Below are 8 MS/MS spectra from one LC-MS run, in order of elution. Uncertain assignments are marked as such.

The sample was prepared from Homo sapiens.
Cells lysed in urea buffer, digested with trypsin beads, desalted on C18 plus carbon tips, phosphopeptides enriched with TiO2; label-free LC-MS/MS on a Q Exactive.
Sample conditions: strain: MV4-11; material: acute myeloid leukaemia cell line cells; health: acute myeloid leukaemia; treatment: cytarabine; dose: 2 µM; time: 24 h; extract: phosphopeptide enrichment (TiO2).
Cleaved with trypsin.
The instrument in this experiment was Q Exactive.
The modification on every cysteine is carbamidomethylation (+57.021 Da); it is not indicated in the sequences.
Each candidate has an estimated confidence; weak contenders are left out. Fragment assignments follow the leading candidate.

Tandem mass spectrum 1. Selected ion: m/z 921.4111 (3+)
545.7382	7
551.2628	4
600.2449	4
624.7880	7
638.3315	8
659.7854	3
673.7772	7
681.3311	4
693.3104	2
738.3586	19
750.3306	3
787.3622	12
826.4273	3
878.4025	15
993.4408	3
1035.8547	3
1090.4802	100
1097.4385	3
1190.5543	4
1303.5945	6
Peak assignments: y10 (1090.4802), b13-H3PO4++ (738.3586), y8 (878.4025), b6 (638.3315), b11++ (673.7772), b11-H3PO4++ (624.7880), y10++ (545.7382), y12 (1303.5945), b12-H3PO4++ (681.3311), b10-H3PO4++ (551.2628), b10++ (600.2449), y9 (993.4408), y7 (750.3306), y6 (693.3104)
Likeliest peptide: ARPPSEHNT(+79.97)EFLNVPDQGMAGMQR
Confidence: 60%
Close rivals: ARPPS(+79.97)EHNTEFLNVPDQGMAGMQR (confidence 30%)
Observed mass: 2761.211 Da

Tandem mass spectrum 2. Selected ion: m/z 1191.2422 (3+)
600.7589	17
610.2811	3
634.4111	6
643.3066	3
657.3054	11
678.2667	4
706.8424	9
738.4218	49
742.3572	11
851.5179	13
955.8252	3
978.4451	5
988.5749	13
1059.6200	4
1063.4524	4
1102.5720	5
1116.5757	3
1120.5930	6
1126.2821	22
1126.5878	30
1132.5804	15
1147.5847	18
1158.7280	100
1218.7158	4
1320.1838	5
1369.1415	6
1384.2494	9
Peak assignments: y8 (738.4218), y9 (851.5179), y10 (988.5749), b16++ (978.4451), b18++ (1063.4524), y11 (1059.6200), b6-H3PO4 (610.2811)
Likeliest peptide: SS(+79.97)PQLDPLRKS(+79.97)PTMEQAVQTASAHLPAPAAVGR
Confidence: 20%
Close rivals: SS(+79.97)PQLDPLRKSPTMEQAVQTAS(+79.97)AHLPAPAAVGR (confidence 10%); S(+79.97)SPQLDPLRKS(+79.97)PTMEQAVQTASAHLPAPAAVGR (confidence 5%); SS(+79.97)PQLDPLRKSPTMEQAVQT(+79.97)ASAHLPAPAAVGR (confidence 5%)
Observed mass: 3570.705 Da

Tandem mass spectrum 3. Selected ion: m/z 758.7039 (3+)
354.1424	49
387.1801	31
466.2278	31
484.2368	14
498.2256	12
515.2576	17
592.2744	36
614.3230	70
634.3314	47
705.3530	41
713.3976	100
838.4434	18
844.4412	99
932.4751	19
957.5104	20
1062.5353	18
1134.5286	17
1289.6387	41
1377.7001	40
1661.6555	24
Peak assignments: y6 (713.3976), y7 (844.4412), y5 (614.3230), b3-NH3 (354.1424), y8 (957.5104), y4 (515.2576), y4-NH3 (498.2256)
Likeliest peptide: QQNLPTVTS(+79.97)PGNLMVVQPDR
Confidence: 70%
Close rivals: QQNLPTVT(+79.97)SPGNLMVVQPDR (confidence 10%); QQNLPT(+79.97)VTSPGNLMVVQPDR (confidence 10%)
Observed mass: 2273.090 Da

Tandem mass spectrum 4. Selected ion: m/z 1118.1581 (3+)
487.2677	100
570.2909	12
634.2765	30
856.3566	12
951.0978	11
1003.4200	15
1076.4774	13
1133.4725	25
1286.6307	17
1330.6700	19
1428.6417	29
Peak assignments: y5 (487.2677), y14 (1428.6417), y14-H3PO4 (1330.6700), y9 (1003.4200), y6-H3PO4 (570.2909), y8 (856.3566)
Likeliest peptide: TVAIS(+79.97)DAAQLPHDYCTTPGGTLFSTT(+79.97)PGGTR
Confidence: 10%
Close rivals: TVAISDAAQLPHDYCTT(+79.97)PGGTLFSTT(+79.97)PGGTR (confidence 10%); T(+79.97)VAISDAAQLPHDYCTTPGGTLFSTT(+79.97)PGGTR (confidence 10%); TVAISDAAQLPHDY(+79.97)CTTPGGTLFSTT(+79.97)PGGTR (confidence 10%)
Observed mass: 3351.452 Da

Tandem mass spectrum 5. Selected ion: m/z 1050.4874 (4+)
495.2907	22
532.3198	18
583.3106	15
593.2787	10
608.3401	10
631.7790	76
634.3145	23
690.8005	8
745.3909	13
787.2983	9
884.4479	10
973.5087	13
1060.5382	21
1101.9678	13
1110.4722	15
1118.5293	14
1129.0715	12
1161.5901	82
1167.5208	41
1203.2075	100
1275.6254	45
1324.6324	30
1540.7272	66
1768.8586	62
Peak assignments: y10 (1161.5901), y13 (1540.7272), y11 (1324.6324), b5-H3PO4 (495.2907), y9 (1060.5382), b19++ (1110.4722), y6 (745.3909), y8 (973.5087), b19-NH3++ (1101.9678), y5 (608.3401), b5 (593.2787), y15++ (884.4479)
Likeliest peptide: SKS(+79.97)PLPPEEEAKDEEEDQTLVNLDTYTSDLHFQVSK
Confidence: 75%
Close rivals: S(+79.97)KSPLPPEEEAKDEEEDQTLVNLDTYTSDLHFQVSK (confidence 10%)
Observed mass: 4197.920 Da

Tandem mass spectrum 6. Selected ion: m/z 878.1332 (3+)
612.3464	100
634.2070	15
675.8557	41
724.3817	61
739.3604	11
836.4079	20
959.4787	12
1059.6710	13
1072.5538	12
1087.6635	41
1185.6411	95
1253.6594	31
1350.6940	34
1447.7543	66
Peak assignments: y6 (612.3464), b10 (1185.6411), y15 (1447.7543), y15++ (724.3817), b10-H3PO4 (1087.6635), y14++ (675.8557), y14 (1350.6940), y13 (1253.6594), b9 (1072.5538), b8 (959.4787)
Likeliest peptide: SRQPS(+79.97)PLLLLPPPAGLTSDPGPSVR
Confidence: 75%
Close rivals: S(+79.97)RQPSPLLLLPPPAGLTSDPGPSVR (confidence 15%)
Observed mass: 2631.378 Da

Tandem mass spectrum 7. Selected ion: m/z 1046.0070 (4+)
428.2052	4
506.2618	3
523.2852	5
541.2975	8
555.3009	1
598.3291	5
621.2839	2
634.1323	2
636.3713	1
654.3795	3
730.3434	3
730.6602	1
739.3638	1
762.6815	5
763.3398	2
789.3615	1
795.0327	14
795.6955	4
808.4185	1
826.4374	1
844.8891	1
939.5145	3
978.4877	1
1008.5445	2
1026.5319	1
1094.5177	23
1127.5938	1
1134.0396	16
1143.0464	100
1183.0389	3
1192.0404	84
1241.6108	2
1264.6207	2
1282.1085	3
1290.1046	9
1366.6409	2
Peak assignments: y21-H3PO4++ (1143.0464), y21++ (1192.0404), y20-H3PO4++ (1094.5177), y21+++ (795.0327), y23++ (1290.1046), b5 (541.2975), y5 (598.3291), b5-H2O (523.2852), y20+++ (762.6815), y21-H2O++ (1183.0389), b9 (939.5145), b6 (654.3795), PPPVD internal (506.2618), b10-H2O (1008.5445), PPPVDD internal (621.2839), y12-H3PO4 (1264.6207), b10 (1026.5319), b8 (826.4374), b11 (1127.5938), b6-H2O (636.3713), y9-H3PO4 (978.4877), b8-H2O (808.4185)
Likeliest peptide: EALNIIGDISTSTVSTPVPPPVDDTWLQSASSHS(+79.97)PTPQR
Confidence: 50%
Close rivals: EALNIIGDISTSTVSTPVPPPVDDTWLQSASS(+79.97)HSPTPQR (confidence 15%); EALNIIGDISTSTVSTPVPPPVDDTWLQSAS(+79.97)SHSPTPQR (confidence 15%); EALNIIGDISTSTVSTPVPPPVDDTWLQS(+79.97)ASSHSPTPQR (confidence 5%)
Observed mass: 4179.999 Da

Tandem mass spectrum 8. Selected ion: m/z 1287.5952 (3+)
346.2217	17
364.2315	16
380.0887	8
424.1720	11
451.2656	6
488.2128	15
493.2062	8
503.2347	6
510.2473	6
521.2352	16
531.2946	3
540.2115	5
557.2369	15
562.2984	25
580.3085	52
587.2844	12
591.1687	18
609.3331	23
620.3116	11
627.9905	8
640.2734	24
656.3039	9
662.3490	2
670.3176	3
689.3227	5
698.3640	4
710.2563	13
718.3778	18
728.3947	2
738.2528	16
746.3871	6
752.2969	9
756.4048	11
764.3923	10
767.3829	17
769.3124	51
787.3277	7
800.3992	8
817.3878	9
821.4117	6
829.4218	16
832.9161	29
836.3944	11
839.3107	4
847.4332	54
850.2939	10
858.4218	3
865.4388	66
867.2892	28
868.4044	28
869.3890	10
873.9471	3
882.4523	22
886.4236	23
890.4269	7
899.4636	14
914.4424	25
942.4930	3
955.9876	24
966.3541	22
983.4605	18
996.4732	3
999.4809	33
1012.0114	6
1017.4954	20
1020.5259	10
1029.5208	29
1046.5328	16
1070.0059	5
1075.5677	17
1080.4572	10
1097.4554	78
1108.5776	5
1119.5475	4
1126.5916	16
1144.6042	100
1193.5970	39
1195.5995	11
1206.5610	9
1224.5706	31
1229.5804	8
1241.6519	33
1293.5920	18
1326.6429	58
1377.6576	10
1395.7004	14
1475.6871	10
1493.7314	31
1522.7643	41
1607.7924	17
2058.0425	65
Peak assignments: b11-H3PO4 (1144.6042), y9 (1097.4554), b8 (865.4388), b20-H3PO4 (2058.0425), b8-H2O (847.4332), b5 (580.3085), y9-H3PO4 (999.4809), b12-H3PO4 (1241.6519), b11-H2O (1224.5706), b20-H3PO4++ (1029.5208), b17-H3PO4++ (832.9161), b5-H2O (562.2984), b19-H3PO4++ (955.9876), b18-H3PO4++ (882.4523), y6 (718.3778), b10 (1075.5677), y15-H3PO4 (1607.7924), b3-H2O (346.2217), b3 (364.2315), PDS(+79.97)PNF internal (738.2528), PPGPGD internal (521.2352), PNFE internal (488.2128), PNFEV internal (587.2844), y11-H3PO4 (1195.5995), b7 (764.3923), b14-H2O (1475.6871), b4 (451.2656), b7-H2O (746.3871), b14-H3PO4++ (698.3640), b12++ (670.3176)
Likeliest peptide: HLLSEPSTPLS(+79.97)PPGPGDVFFPSLDPVPDS(+79.97)PNFEVI
Confidence: 90%
Chemical formula: C172H256N38O59P2; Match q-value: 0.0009; Observed mass: 3859.764 Da